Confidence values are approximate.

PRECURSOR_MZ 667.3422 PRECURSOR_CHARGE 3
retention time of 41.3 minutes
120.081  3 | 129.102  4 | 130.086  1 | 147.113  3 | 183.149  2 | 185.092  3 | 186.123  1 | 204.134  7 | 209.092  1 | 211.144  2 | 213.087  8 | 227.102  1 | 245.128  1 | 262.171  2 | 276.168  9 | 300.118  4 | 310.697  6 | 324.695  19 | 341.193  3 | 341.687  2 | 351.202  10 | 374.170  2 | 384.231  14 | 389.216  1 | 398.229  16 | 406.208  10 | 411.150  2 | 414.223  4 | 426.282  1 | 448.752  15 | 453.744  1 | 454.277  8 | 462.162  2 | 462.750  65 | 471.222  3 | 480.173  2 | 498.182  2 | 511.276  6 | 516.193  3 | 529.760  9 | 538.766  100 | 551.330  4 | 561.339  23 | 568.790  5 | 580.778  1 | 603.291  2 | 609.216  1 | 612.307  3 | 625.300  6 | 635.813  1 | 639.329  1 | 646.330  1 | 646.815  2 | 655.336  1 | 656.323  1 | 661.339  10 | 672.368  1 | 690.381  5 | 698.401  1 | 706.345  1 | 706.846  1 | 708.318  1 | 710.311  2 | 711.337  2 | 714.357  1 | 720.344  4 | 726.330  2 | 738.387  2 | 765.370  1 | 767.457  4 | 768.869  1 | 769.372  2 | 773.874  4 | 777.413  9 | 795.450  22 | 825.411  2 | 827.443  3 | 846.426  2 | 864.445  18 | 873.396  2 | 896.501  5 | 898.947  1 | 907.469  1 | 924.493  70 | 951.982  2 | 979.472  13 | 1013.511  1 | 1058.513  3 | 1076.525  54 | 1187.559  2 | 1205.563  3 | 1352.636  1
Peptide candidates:
- PSRLPPFEPDSSEPIFGK [almost certain, 99%]
Mods: none; Molecular formula: C92H138N22O28; Theoretical neutral mass: 1999.0051 Da; Measured neutral mass: 1999.005 Da; Order not fixed by the main ion series: none
Identified fragments:
120.081 → imm(F)
129.102 → y1-H2O+
130.086 → y1-NH3+
147.113 → y1+
183.149 → internal LP-CO
185.092 → b2+
186.123 → y2-H2O+
204.134 → y2+
209.092 → internal EP-H2O
211.144 → internal LP
213.087 → internal PD
227.102 → internal EP
245.128 → internal PF
276.168 → b5++
300.118 → internal PDS
324.695 → b6++
341.193 → b3+
351.202 → y3+
374.170 → internal PFE
398.229 → b7++
426.282 → a4+
453.744 → b8-H2O++
454.277 → b4+
462.750 → b8++
471.222 → internal PPFE
511.276 → b9++
516.193 → internal PDSSE
529.760 → y10-H2O++
538.766 → y10++
551.330 → b5+
561.339 → y5+
568.790 → b10++
603.291 → y11++
612.307 → b11++
646.815 → b12-H2O++
661.339 → precursor-H2O+++
672.368 → y6-H2O+
690.381 → y6+
711.337 → b13-H2O++
720.344 → b13++
767.457 → a7+
768.869 → b14++
769.372 → b14++ M+1
773.874 → y14++
777.413 → y7+
795.450 → b7+
825.411 → b15++
864.445 → y8+
896.501 → a8+
898.947 → b16++
907.469 → b8-NH3+
924.493 → b8+
951.982 → y17++
979.472 → y9+
1058.513 → y10-H2O+
1076.525 → y10+
1187.559 → y11-H2O+
1205.563 → y11+
1352.636 → y12+

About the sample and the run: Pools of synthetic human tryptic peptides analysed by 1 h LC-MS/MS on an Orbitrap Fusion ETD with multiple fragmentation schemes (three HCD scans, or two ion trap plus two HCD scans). The sample: run type: standard. Fragmentation mode: HCD. The sample consists of synthetic peptides.